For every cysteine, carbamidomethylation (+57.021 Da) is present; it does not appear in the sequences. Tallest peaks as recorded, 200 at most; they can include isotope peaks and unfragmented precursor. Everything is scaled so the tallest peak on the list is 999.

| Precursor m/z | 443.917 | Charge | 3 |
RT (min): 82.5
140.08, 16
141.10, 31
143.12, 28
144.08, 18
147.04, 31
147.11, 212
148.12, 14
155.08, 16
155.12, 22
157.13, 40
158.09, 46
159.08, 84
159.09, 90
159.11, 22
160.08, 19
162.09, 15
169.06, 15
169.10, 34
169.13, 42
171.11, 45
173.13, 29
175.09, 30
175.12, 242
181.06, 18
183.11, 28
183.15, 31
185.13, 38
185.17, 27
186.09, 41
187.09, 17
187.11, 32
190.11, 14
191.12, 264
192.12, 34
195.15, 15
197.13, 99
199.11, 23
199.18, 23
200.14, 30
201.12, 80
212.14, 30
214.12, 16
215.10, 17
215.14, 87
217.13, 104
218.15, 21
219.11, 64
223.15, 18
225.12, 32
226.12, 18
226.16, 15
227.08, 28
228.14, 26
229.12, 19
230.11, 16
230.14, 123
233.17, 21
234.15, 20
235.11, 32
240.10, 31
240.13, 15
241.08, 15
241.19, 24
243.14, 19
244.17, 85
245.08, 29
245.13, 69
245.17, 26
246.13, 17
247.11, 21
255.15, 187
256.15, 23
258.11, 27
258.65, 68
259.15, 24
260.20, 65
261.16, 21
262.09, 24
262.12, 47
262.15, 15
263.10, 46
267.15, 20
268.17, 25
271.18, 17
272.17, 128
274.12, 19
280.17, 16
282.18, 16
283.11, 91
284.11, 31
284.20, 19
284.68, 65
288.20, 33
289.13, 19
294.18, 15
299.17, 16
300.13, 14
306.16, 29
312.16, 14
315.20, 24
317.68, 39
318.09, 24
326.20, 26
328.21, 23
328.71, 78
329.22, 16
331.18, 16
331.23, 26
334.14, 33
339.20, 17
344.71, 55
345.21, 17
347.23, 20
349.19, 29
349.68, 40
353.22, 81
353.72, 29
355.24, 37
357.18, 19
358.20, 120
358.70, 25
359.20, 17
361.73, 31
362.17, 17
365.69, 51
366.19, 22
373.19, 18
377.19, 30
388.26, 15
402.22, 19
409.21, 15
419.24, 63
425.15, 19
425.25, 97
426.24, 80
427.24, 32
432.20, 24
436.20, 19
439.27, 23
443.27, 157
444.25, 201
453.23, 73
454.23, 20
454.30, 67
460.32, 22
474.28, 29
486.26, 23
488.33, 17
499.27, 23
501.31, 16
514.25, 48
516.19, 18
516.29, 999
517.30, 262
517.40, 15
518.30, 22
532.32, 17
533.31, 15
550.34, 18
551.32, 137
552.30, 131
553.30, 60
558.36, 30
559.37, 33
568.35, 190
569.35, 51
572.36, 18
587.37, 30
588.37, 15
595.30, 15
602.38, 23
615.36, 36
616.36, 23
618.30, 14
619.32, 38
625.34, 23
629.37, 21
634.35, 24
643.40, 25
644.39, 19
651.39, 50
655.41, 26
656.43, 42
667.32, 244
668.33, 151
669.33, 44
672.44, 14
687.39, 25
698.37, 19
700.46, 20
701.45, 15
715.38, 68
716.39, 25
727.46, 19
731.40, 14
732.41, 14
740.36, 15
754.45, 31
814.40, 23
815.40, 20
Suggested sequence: (ac)-KLAVNM(ox)VPFPR 0.90
Modifications: acetylation on the N-terminus and oxidation on M6; Molecular formula: C61H100N16O15S
Peak labels:
175.12: y(1)
272.17: y(2)
419.24: y(3)
516.29: y(4)
258.65: y(4)++
615.36: y(5)
171.11: b(1)
284.20: b(2)
355.24: b(3)
454.30: b(4)
568.35: b(5)
284.68: b(5)++
715.38: b(6)
358.20: b(6)++
158.09: y(1)-NH3
255.15: y(2)-NH3
402.22: y(3)-NH3
499.27: y(4)-NH3
373.19: y(6)-NH3++
550.34: b(5)-H2O
551.32: b(5)-NH3
349.19: b(6)-H2O++
349.68: b(6)-NH3++
143.12: a(1)
687.39: a(6)
432.20: AVNM(ox) internal
256.15: y(2)-NH3 iso1
259.15: y(4)++ iso1
358.70: b(6)++ iso1
359.20: b(6)++ iso2
517.30: y(4) iso1
518.30: y(4) iso2
569.35: b(5) iso1
716.39: b(6) iso1

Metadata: Source organism: Bombyx mori. Sample conditions: material: whole animal; time: pupa, day 3 post-pupation; stage: pupa. Digestion of the proteins employed trypsin. The spectra come from Orbitrap Exploris 480, and fragmentation was by HCD.